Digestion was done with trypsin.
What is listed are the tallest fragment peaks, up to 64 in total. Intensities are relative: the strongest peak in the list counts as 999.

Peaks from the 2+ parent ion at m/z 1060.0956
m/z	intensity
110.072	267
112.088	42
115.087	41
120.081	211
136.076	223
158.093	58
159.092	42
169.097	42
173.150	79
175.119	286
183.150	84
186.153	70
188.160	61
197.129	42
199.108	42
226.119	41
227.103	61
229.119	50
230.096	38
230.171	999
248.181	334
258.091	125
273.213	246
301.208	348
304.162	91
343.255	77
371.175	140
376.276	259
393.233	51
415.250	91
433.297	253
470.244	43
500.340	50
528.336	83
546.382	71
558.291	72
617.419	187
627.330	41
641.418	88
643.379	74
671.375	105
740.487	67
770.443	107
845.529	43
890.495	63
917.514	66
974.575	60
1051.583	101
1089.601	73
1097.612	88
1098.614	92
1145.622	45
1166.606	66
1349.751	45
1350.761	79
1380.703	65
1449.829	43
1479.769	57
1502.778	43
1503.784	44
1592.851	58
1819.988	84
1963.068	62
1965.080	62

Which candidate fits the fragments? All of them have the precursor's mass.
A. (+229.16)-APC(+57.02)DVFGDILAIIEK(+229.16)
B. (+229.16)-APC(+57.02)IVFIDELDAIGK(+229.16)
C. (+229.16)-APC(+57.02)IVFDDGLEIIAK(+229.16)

Choose B, (+229.16)-APC(+57.02)IVFIDELDAIGK(+229.16). The b and y ion matches total 3 for A, 15 for B and 7 for C.

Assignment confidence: secure
Ion assignments: 120.081 -> immonium F; 230.171 -> cleaved tag; 273.213 -> a1; 301.208 -> b1; 371.175 -> internal PC(+57.02)I; 376.276 -> y1; 433.297 -> y2; 470.244 -> internal PC(+57.02)IV; 546.382 -> y3; 558.291 -> b3; 617.419 -> y4; 643.379 -> a4; 671.375 -> b4; 770.443 -> b5; 845.529 -> y6; 917.514 -> b6; 974.575 -> y7; 1051.583 -> precursor-NH3++; 1089.601 -> y8; 1145.622 -> b8; 1349.751 -> y10; 1502.778 -> b11; 1503.784 -> b11 13C